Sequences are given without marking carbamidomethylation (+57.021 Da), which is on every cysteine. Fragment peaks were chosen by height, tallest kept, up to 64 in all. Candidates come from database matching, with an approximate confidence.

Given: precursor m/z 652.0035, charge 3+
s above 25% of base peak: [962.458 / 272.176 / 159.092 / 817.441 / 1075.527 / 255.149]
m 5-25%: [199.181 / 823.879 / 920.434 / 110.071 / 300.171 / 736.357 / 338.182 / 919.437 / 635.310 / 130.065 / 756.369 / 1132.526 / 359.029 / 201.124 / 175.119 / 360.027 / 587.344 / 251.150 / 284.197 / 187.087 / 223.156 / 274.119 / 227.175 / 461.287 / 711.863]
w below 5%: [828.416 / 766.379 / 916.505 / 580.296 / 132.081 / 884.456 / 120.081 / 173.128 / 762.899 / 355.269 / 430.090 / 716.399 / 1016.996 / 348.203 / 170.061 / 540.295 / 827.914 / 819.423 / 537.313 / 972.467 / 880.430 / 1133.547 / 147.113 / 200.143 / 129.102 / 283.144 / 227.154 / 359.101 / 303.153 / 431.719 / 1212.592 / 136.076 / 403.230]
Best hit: WLMTPLHIPETPAEYR (high)
Mass error: +3.5 ppm; Explained intensity: 50%; Backbone bonds with an ion: 10 of 15; Organism: Homo sapiens
Assignments: Imm-H 110.071; Imm-Y 136.076; Imm-W 159.092; y1 175.119; int(LH-CO) 223.156; int(LH) 251.150; a2 272.176; b2 300.171; y2 338.182; int(PLH) 348.203; int(PLHI) 461.287; y5 635.310; y12++ 711.863; y6 736.357; y14++ 827.914; y14++ isotope 828.416; y15++ 884.456; y8 962.458; y9 1075.527; y10 1212.592

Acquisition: The sample under study is from Homo sapiens. Peptides were fragmented with HCD.